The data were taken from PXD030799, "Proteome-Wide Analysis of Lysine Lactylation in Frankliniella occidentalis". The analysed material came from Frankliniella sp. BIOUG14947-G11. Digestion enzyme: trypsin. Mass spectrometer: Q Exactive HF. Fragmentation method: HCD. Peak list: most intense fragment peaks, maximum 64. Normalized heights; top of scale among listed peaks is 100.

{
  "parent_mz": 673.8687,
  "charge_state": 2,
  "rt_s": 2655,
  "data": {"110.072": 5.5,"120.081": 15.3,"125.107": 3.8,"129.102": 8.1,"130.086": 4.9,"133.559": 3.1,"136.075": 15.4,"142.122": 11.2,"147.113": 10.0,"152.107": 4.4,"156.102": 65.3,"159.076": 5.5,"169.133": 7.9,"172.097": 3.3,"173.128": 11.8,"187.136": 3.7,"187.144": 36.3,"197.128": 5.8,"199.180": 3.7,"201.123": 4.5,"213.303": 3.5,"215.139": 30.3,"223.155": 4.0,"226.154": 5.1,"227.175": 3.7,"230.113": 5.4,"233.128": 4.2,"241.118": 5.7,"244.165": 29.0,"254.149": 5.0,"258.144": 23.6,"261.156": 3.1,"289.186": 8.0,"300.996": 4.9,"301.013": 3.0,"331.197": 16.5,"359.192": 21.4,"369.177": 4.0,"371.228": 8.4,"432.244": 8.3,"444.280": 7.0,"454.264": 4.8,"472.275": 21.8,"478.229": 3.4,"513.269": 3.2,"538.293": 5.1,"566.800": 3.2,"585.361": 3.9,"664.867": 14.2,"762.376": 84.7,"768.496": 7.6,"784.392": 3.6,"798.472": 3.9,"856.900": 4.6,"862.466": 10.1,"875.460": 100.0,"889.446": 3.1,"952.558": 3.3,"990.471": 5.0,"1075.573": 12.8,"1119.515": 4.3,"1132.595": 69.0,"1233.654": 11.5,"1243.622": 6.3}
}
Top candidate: LTGK(lac)LSGWTSPK 90%
PTMs: lactylation on K4
Formula: C61H99N15O19
Calculated mass: 1345.7242 Da
Share of listed intensity explained: 70%
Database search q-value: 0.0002
Protein: Aconitate hydratase, mitochondrial (LOC113212980, A0A6J1T3X7)
Protein positions: 238-249
Neutral mass: 1345.723 Da
Fragment ions: 147.11 (y1+) | 244.17 (y2+) | 331.20 (y3+) | 432.24 (y4+) | 762.38 (y7+) | 875.46 (y8+) | 1075.57 (y9+) | 538.29 (y9++) | 1132.60 (y10+) | 566.80 (y10++) | 1233.65 (y11+) | 215.14 (b2+) | 472.28 (b4+) | 585.36 (b5+) | 129.10 (y1-H2O+) | 130.09 (y1-NH3+) | 226.15 (y2-H2O+) | 197.13 (b2-H2O+) | 254.15 (b3-H2O+) | 454.26 (b4-H2O+) | 187.14 (a2+) | 444.28 (a4+) | 664.87 (p-H2O++) | 159.08 (TG internal) | 173.13 (LS-CO internal) | 201.12 (LS internal) | 258.14 (GK(lac) internal) | 359.19 (TGK(lac) internal) | 371.23 (GK(lac)L internal)